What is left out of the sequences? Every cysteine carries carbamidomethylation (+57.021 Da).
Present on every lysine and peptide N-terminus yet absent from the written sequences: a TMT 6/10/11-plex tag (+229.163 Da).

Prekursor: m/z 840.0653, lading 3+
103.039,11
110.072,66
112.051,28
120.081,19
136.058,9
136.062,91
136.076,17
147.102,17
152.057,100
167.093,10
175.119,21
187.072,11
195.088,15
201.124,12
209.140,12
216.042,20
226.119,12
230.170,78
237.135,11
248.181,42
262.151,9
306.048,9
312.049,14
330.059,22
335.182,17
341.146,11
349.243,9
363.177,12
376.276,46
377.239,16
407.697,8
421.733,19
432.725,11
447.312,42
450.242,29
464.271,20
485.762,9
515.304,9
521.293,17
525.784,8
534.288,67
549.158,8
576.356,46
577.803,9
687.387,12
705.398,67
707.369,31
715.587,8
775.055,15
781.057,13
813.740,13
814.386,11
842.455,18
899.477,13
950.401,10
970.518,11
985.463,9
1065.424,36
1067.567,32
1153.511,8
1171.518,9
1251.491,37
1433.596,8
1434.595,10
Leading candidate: FSGWY(ph)DADLSPAGHEEAK, probability 99%
Modified residues: phosphorylation on Y5
Molecular formula: C105[13C]8H163N24[15N]2O37P
Monoisotopic mass: 2517.1619 Da
Precursor error: +4.8 ppm
Intensity explained: 61%
Bonds covered: 16 of 17
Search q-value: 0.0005
From protein: Phosphoglycerate mutase 1 (PGAM1, P18669)
Species: Homo sapiens
Observed mass: 2517.174 Da
Peak labels: intact tag (230.170), y4 (705.398), y8^2+ (534.288), Imm-H (110.072), y1 (376.276), y3 (576.356), y2 (447.312), b8 (1251.491), b6 (1065.424), y8 (1067.567), b4 (707.369), y6^2+ (450.242), Imm-Y(ph) (216.042), b2 (464.271), y5^2+ (421.733), Imm-F (120.081), y5 (842.455), b3 (521.293), Imm-Y (136.076), b1 (377.239), internal-GH (195.088), y6 (899.477), internal-LS (201.124), internal-PAG (226.119), internal-PAGH (363.177), y4-H2O (687.387), y7 (970.518), internal-DA (187.072), b10-H2O 13C (1434.595), internal-GH-CO (167.093), b5 (950.401), y9^2+ (577.803), a1 (349.243), y7^2+ (485.762), b10-H2O (1433.596)

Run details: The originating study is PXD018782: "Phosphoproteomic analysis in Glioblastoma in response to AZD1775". Sampled organism(s): Homo sapiens. Recorded for this sample: strain: patient-derived xenograft line GBM22; material: glioblastoma xenograft tumour tissue; health: glioblastoma; method: TMT6plex labelling. The proteins had been digested by trypsin. Precursors were fragmented using HCD.